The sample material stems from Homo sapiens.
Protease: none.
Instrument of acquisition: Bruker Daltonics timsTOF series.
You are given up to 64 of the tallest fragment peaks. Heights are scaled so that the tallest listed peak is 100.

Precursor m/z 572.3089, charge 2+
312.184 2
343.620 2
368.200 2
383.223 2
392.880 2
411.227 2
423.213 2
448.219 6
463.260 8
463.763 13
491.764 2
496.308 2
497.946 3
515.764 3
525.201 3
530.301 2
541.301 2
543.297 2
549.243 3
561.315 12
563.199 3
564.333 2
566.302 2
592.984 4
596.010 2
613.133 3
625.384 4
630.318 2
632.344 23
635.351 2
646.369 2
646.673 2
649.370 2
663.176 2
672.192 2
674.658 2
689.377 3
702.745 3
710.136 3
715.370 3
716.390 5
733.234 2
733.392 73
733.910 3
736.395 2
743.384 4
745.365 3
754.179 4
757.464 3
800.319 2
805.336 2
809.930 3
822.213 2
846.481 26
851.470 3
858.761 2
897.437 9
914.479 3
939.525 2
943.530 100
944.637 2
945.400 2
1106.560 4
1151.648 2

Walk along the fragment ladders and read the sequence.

The neutral mass calculated from the precursor m/z 572.3089 and charge 2+ is 1142.603 Da.

y series, read from the C-terminus, starting from water plus a proton (19.018):
y? 448.219: +429.201 = a stretch that the mass alone does not identify
y? 561.315: +113.096 = L/I
y? 632.344: +71.029 = A
y? 733.392: +101.048 = T
y? 846.481: +113.089 = L/I
y? 943.530: +97.049 = P
From the last y ion to the intact peptide (MH+): 200.08 = maybe A + E, or C + P; order not shown

Start at 1.007 (a proton) and follow the b series from the N-terminus:
b? 411.227: +410.220 = a stretch that the mass alone does not identify
b? 939.525: +528.298 = a stretch that the mass alone does not identify
Last b ion to MH+ minus water: 186.07 = W

The complement of y 448.219 lies 243.13 from b 939.525: maybe D + K, or R + S; order not shown

So far the sequence reads [gap 200.08]PLTAL[gap 243.13]W, with masses in place of the unread parts. Read L as L or I.

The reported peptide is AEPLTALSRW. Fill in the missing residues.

The gap of 200.08 is AE, calculated 200.080.
The gap of 243.13 is SR, calculated 243.133.
Its calculated mass is 1142.608 Da, and the precursor gives 1142.603.

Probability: 99%
Fragment assignments: 448.22 (y3+ +SRW) | 561.32 (y4+ +L) | 632.34 (y5+ +A) | 733.39 (y6+ +T) | 846.48 (y7+ +L) | 943.53 (y8+ +P) | 411.23 (b4+) | 939.53 (b9+) | 543.30 (y4-H2O+) | 715.37 (y6-H2O+) | 716.39 (y6-NH3+) | 463.26 (y8-H2O++) | 463.76 (y8-NH3++) | 383.22 (a4+) | 496.31 (internal PLTAL)